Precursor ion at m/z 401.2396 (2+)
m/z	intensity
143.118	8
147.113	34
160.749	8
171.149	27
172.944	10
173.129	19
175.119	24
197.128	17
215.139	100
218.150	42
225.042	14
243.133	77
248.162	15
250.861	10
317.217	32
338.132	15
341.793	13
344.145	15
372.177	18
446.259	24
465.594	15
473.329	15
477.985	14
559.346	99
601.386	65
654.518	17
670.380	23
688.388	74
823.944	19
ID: LEIEVAK
P(correct): 99%
PTMs: none | Calculated monoisotopic mass: 800.4644 Da | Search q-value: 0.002 | Precursor neutral mass: 800.465 Da
Peak labels: a2 = 215.139; y5 = 559.346; b2 = 243.133; y6 = 688.388; y2 = 218.150; y1 = 147.113; y3 = 317.217; y4 = 446.259; y6-18 = 670.380; internal-EIE = 372.177

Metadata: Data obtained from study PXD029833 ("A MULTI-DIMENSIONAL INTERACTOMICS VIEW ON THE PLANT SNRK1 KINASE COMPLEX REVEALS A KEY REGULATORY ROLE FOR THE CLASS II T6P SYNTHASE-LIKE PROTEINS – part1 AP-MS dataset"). Taxon: Arabidopsis thaliana. The proteins underwent trypsin digestion.